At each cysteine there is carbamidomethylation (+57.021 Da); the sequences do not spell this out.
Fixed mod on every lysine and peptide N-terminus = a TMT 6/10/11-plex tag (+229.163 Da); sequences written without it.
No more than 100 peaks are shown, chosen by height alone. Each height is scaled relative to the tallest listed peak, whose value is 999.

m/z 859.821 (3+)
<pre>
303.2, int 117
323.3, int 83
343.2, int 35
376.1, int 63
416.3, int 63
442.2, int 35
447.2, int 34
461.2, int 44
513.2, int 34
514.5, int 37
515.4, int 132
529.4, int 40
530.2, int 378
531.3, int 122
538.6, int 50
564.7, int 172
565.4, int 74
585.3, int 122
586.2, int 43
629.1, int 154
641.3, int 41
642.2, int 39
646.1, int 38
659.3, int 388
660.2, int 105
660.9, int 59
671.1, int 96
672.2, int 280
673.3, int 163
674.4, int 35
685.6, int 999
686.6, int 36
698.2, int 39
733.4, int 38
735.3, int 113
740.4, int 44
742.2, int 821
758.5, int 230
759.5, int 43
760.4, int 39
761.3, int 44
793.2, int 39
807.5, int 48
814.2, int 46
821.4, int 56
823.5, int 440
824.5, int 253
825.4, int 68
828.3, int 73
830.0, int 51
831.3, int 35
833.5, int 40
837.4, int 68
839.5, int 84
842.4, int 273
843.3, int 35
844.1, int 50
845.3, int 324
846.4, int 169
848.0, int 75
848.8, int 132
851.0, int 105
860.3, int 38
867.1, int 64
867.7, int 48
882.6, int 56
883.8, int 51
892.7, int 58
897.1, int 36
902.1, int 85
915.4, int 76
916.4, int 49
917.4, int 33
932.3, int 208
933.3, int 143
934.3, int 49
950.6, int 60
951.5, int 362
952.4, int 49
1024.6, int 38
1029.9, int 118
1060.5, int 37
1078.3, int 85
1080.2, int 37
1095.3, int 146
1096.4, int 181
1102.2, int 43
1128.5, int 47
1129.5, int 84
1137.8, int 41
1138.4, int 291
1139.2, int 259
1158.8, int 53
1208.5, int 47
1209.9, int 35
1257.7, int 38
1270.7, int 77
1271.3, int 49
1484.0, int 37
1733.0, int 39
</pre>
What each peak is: y2 (303.2) | y3 (416.3) | y4 (530.2) | y5 (659.3) | y6 (758.5) | y7 (845.3) | y8 (932.3) | y9 (1095.3) | y10 (1208.5) | y14(2+) (848.8) | y18(2+) (1060.5) | b1 (343.2) | b4 (672.2) | b7(2+) (515.4) | b8 (1128.5) | b8(2+) (564.7) | b10(2+) (685.6) | b11(2+) (742.2) | b12(2+) (823.5) | b13 (1733.0) | b13(2+) (867.1) | b16(2+) (1024.6) | b18(2+) (1138.4) | y7-NH3 (828.3) | y8-NH3 (915.4) | y9-NH3 (1078.3) | y14-H2O(2+) (839.5) | b15-H2O(2+) or b15-NH3(2+) (951.5) | b18-H2O(2+) or b18-NH3(2+) (1129.5) | y4 isotope (531.3) | y5 isotope (660.2) | y6 isotope (759.5) | y7 isotope (846.4) | y8-NH3 isotope (916.4) | y8 isotope (933.3)
Proposed sequence: LN(deam)TIPLFVQLLYSSVENIQR
ID confidence: good, 95%
Bond coverage: 15 of 19
Protein: Junction plakoglobin (JUP, P14923)
Taxon: Homo sapiens

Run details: Source organism: Homo sapiens. Sample conditions: material: cells (streptavidin-enriched proximity-labeled proteins); genotype: doxycycline-inducible AT1R-APEX overexpression; extract: biotin-streptavidin enrichment; method: TMT multiplexed labeling, Orbitrap. Proteins were digested with trypsin. Which fragmentation method? CID. Fragment m/z values are accurate only to about 0.5.